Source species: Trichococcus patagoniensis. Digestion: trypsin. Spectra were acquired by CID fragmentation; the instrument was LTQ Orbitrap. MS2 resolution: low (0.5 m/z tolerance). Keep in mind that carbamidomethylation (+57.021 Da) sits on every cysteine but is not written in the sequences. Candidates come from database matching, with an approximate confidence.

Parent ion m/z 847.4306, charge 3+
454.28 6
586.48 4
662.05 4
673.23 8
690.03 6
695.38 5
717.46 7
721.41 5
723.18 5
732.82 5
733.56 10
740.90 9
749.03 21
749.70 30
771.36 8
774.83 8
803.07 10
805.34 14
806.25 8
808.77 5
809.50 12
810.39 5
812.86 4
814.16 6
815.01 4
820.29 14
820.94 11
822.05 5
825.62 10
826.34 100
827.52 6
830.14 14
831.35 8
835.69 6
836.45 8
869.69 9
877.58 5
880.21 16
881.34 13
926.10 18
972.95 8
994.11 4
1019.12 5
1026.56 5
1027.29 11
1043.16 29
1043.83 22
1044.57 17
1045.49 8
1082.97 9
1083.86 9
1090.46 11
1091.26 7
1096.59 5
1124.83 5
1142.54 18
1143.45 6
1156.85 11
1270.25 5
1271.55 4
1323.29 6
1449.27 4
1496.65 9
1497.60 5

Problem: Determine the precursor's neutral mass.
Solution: 2539.270 Da = 3 × (m/z − 1.00728).

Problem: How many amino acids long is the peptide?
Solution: The peptide is 20 residues long.

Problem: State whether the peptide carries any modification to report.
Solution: Yes. Present: oxidation on M3.

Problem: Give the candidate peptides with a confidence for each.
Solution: NNM(ox)QWIKLPEKVYFEENSVR
Certainty: 0.99
Next best: none close

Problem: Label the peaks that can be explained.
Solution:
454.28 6 ?
586.48 4 ?
662.05 4 ?
673.23 8 b5-NH3
690.03 6 ?
695.38 5 ?
717.46 7 ?
721.41 5 ?
723.18 5 ?
732.82 5 ?
733.56 10 ?
740.90 9 ?
749.03 21 y12^2
749.70 30 b12^2
771.36 8 ?
774.83 8 ?
803.07 10 ?
805.34 14 y13^2
806.25 8 ?
808.77 5 ?
809.50 12 y19^3
810.39 5 ?
812.86 4 ?
814.16 6 ?
815.01 4 ?
820.29 14 ?
820.94 11 ?
822.05 5 ?
825.62 10 ?
826.34 100 ?
827.52 6 ?
830.14 14 ?
831.35 8 ?
835.69 6 ?
836.45 8 ?
869.69 9 y14^2
877.58 5 ?
880.21 16 y7
881.34 13 ?
926.10 18 y15^2
972.95 8 ?
994.11 4 ?
1019.12 5 y16^2
1026.56 5 ?
1027.29 11 ?
1043.16 29 ?
1043.83 22 ?
1044.57 17 b8
1045.49 8 b8 isotope
1082.97 9 y17^2
1083.86 9 ?
1090.46 11 b17^2
1091.26 7 ?
1096.59 5 ?
1124.83 5 ?
1142.54 18 y9
1143.45 6 y9 isotope
1156.85 11 y18^2
1270.25 5 ?
1271.55 4 ?
1323.29 6 ?
1449.27 4 ?
1496.65 9 y12
1497.60 5 ?